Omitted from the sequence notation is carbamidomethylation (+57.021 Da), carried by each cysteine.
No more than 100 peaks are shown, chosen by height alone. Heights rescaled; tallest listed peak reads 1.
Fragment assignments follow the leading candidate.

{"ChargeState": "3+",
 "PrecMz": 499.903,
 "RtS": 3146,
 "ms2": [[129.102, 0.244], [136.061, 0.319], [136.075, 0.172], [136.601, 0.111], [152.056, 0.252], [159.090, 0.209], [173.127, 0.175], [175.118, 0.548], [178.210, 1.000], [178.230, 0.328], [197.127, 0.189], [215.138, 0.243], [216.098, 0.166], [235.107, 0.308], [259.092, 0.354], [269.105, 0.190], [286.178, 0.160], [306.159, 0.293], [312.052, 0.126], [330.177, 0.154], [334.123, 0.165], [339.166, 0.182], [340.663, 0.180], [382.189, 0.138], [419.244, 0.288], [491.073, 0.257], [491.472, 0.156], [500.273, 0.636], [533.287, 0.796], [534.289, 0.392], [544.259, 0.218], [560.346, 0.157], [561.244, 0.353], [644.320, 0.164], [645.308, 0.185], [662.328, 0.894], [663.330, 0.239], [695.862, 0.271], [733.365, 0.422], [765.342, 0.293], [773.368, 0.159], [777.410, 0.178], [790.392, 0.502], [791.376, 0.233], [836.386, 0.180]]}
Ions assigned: y_1 (175.118), y_2 (306.159), y_3 (419.244), y_4 (533.287), y_5 (662.328), y_6 (733.365), y_7 (790.392), b_2 (330.177), b_4 (561.244), b_6 (765.342), y_5-H2O (644.320), y_5-NH3 (645.308), y_7-NH3 (773.368), y_4 M+1 (534.289), y_5 M+1 (663.330)
Leading candidate: SK[GG]ACFGAENLMR (99%)
Modifications: a diglycine remnant of ubiquitin on K2
Chemical formula: C61H100N20O20S2
Calculated mass: 1496.6864 Da
Share of listed intensity explained: 43%
Protein: Guanine nucleotide-binding protein-like 3-like protein (GNL3L, Q9NVN8)
Position in protein: 227-238
Order not fixed by the main ion series: S1-K2, A3-C4

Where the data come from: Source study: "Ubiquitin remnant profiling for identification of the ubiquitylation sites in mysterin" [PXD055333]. Sample source (organism): Homo sapiens. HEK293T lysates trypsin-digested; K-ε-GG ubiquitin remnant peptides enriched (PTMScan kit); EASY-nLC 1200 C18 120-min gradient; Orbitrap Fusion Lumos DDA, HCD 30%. Sample details: strain: HEK293T; material: cells; genotype: mysterin wild type overexpression; extract: K-ε-GG ubiquitin remnant peptide enrichment. The proteins underwent trypsin digestion. Instrument used: Orbitrap Fusion Lumos. Fragmentation used: HCD.